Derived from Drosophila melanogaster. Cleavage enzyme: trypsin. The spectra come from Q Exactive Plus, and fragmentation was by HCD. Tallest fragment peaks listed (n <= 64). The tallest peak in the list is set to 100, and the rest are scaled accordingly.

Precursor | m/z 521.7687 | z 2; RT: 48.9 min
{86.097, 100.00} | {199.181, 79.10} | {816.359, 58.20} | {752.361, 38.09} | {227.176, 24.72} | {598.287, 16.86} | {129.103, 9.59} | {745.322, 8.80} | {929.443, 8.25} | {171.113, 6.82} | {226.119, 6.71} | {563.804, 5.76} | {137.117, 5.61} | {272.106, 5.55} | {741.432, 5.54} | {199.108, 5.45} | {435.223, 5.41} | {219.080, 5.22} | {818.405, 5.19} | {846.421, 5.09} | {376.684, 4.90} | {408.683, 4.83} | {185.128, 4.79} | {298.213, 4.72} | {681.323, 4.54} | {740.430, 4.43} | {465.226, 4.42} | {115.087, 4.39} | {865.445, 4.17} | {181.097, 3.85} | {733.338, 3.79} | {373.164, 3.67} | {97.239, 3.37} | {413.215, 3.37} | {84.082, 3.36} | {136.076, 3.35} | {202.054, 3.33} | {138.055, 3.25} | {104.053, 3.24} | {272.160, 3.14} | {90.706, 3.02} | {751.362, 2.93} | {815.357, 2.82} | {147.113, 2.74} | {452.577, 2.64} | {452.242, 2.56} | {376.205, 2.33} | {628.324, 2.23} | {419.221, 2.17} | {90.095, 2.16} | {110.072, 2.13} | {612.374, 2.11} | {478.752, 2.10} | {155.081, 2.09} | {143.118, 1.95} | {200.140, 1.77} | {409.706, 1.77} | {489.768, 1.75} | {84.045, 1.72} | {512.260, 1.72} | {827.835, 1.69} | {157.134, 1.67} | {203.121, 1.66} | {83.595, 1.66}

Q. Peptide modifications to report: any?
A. Yes. Modification entry: oxidation on M4 and a heavy SILAC label on R8.

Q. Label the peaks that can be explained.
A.
| m/z | ion |
|---|---|
| 86.097 | imm(L/I) |
| 199.181 | a2+ |
| 816.359 | y6+ |
| 752.361 | y6-CH4SO+ |
| 227.176 | b2+ |
| 598.287 | y4+ |
| 745.322 | y5+ |
| 929.443 | y7+ |
| 435.223 | y3+ |
| 219.080 | internal-AM(+15.99) |
| 376.684 | y6-CH4SO++ |
| 408.683 | y6++ |
| 185.128 | y1+ |
| 298.213 | b3+ |
| 681.323 | y5-CH4SO+ |
| 465.226 | y7++ |
| 865.445 | y7-CH4SO+ |
| 373.164 | y5++ |
| 136.076 | imm(Y) |
| 104.053 | imm(M) |
| 272.160 | y2+ |
| 489.768 | parent-CH4SO++ |

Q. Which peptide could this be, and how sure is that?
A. IIAM(+15.99)YYSR(+10.01), near certain

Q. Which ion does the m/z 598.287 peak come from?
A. You are looking at y4+ at m/z 598.287, which corresponds to the last 4 residues (YYSR), charge 1+.

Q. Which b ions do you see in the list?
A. b2 and b3.

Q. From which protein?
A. GH11341p (Rpn5, Q9V3Z4), residues 406 to 413.

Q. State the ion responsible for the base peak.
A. m/z 86.097 corresponds to imm(L/I), i.e. the immonium ion of leucine or isoleucine.